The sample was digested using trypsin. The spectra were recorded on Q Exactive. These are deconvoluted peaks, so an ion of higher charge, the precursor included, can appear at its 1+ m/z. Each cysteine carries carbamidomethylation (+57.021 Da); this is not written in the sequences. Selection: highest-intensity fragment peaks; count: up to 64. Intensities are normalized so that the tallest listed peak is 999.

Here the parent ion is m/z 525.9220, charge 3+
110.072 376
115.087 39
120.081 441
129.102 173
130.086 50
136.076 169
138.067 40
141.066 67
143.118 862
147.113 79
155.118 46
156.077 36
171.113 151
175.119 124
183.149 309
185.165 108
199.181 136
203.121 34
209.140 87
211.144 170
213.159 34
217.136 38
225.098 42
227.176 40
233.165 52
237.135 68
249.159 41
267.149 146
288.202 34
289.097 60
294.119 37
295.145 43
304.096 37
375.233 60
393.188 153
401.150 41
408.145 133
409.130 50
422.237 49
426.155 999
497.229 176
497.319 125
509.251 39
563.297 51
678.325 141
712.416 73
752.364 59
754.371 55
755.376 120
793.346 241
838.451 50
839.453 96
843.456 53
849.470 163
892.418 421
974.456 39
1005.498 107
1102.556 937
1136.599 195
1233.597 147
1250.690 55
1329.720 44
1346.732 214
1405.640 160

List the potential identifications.
GLGDMPIVDDEMRK
P(correct): 0.99
Other contenders: none found

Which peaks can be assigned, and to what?
129.102 y1-H2O
130.086 y1-NH3
143.118 a2
147.113 y1
171.113 b2
304.096 int. GDM
401.150 int. GDMP
563.297 y4
678.325 y5
793.346 y6
892.418 y7
1005.498 y8
1102.556 y9
1233.597 y10
1405.640 y12

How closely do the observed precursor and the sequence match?
A theoretical m/z of 525.9217 puts the error at +0.6 ppm.